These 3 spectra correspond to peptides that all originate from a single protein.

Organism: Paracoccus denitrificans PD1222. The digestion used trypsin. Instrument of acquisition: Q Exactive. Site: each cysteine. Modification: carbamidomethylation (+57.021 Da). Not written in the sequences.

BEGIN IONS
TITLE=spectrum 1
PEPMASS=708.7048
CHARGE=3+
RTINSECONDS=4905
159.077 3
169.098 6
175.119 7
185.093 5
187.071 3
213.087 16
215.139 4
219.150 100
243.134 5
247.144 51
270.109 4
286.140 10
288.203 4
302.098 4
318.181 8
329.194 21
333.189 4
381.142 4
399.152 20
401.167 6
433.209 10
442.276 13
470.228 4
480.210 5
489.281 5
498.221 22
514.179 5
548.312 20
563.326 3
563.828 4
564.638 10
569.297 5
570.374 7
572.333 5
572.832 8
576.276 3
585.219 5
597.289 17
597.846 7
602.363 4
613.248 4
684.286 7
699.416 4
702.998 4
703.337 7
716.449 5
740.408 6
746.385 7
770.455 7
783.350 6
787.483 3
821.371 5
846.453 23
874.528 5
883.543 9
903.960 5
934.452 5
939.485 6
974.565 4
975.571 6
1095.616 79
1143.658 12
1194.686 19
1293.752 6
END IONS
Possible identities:
  FVADPDGEVVPDLAEKLPGR, probability 0.99
Fragment annotation: {"175.119": "y1+", "329.194": "y3+", "442.276": "y4+", "570.374": "y5+", "699.416": "y6+", "770.455": "y7+", "883.543": "y8+", "1095.616": "y10+", "548.312": "y10++", "1194.686": "y11+", "597.846": "y11++", "1293.752": "y12+", "740.408": "y14++", "846.453": "y16++", "903.960": "y17++", "939.485": "y18++", "247.144": "b2+", "318.181": "b3+", "433.209": "b4+", "219.150": "a2+", "159.077": "AD-CO internal", "185.093": "DP-CO internal", "187.071": "AD internal", "213.087": "DP internal", "270.109": "PDG internal", "286.140": "VAD internal", "302.098": "DGE internal", "399.152": "ADPD internal", "401.167": "DGEV internal", "498.221": "PDGEV internal", "597.289": "PDGEVV internal"}

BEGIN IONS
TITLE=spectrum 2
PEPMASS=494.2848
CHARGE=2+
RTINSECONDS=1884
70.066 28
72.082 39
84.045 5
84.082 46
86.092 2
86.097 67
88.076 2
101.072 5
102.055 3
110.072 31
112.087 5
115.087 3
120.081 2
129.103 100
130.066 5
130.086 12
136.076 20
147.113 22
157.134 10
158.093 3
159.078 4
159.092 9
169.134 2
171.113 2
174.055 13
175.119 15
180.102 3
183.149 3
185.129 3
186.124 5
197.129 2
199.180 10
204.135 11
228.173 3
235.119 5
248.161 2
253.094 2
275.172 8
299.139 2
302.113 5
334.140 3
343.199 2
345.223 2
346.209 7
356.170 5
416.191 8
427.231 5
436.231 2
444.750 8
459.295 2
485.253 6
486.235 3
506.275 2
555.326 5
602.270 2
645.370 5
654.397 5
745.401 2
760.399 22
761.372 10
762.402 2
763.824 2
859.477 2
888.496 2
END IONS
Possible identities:
  VKDWLAAGK, probability 0.99
Fragment annotation: {"147.113": "y1+", "204.135": "y2+", "275.172": "y3+", "346.209": "y4+", "459.295": "y5+", "645.370": "y6+", "760.399": "y7+", "888.496": "y8+", "444.750": "y8++", "228.173": "b2+", "343.199": "b3+", "129.103": "y1-H2O+", "130.086": "y1-NH3+", "186.124": "y2-H2O+", "486.235": "DWLA internal", "72.082": "imm V", "84.082": "imm K-NH3", "86.097": "imm L/I", "159.092": "imm W"}

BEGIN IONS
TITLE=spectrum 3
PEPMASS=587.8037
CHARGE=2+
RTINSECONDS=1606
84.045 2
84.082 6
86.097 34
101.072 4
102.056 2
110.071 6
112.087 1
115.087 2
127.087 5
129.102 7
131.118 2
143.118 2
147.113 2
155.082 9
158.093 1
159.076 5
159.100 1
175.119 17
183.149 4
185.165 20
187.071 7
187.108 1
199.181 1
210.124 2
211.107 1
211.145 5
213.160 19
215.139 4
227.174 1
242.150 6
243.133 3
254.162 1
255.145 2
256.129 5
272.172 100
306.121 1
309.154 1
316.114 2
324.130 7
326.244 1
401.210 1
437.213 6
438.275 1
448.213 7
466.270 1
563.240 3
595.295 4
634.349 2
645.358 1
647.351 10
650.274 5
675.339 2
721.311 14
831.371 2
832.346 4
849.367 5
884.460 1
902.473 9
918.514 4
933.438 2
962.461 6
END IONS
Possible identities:
  VLLQASDGSER, probability 0.90
Fragment annotation: {"175.119": "y1+", "448.213": "y4+", "563.240": "y5+", "650.274": "y6+", "721.311": "y7+", "849.367": "y8+", "962.461": "y9+", "213.160": "b2+", "326.244": "b3+", "158.093": "y1-NH3+", "832.346": "y8-NH3+", "185.165": "a2+", "84.045": "imm E-H2O", "86.097": "imm L/I", "101.072": "imm Q", "102.056": "imm E", "112.087": "imm R-NH3"}
Probable second peptide in the scan: GPTPIIHADPR (2+, m/z 587.32): b2+ 155.082, b3+ 256.129, y2+ 272.172, b5+ 466.270, y5+ 595.295, b9+ 902.473, y8+ 918.514

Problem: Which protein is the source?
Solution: YlxR domain-containing protein (Pden_2593, A1B586).

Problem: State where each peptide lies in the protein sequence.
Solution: FVADPDGEVVPDLAEKLPGR (32-51), VKDWLAAGK (117-125), VLLQASDGSER (128-138).

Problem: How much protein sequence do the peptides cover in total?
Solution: 40/206 residues (19%).